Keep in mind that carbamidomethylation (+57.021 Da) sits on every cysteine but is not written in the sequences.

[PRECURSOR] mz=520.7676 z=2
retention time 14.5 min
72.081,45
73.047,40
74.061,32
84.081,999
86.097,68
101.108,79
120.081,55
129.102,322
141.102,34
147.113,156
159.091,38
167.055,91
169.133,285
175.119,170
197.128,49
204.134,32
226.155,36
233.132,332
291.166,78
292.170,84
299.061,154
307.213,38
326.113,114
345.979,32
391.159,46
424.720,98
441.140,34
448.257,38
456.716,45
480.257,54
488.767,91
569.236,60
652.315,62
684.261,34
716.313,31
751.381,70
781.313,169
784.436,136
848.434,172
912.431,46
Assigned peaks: imm. V = 72.081 | imm. K-NH3 = 84.081 | a1 = 101.108 | imm. F = 120.081 | y1-H2O = 129.102 | y1 = 147.113 | b2 = 226.155 | b3-H2O = 307.213 | y7-CH4SO++ = 424.720 | y7++ = 456.716 | prec-CH4SO++ = 488.767 | y5-CH4SO = 652.315 | y5 = 716.313 | y6-CH4SO = 751.381 | y7-CH4SO = 848.434 | y7 = 912.431
ID: KPVQM[+15.9949]M[+15.9949]FK
Confidence: probable
Could also be: none close
Modified residues: oxidation on M5 and oxidation on M6
Formula: C46H77N11O12S2
Calculated mass: 1039.5195 Da
Share of listed intensity explained: 52%
Cleavages seen: 4 of 7
Organism: Canis lupus
Precursor neutral mass: 1039.521 Da
Order not fixed by the main ion series: Q4-F7

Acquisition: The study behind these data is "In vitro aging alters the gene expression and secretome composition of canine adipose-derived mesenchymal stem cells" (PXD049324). organism=Canis lupus familiaris. The study asks how in vitro aging (serial passaging) of canine adipose-derived mesenchymal stem cells changes their gene expression and secretome. Conditioned serum-free medium was collected from cells of six donors at passages 3 and 6 and analysed by LC-MS/MS proteomics. Recorded for this sample: strain: adipose-derived mesenchymal stem cells; material: secretome (conditioned culture medium); health: healthy donor; medium: serum-free DMEM low glucose, 48 h; extract: TCA/deoxycholate protein precipitation, trypsin digest. Digestion: trypsin. The measurements were made on Q Exactive Plus.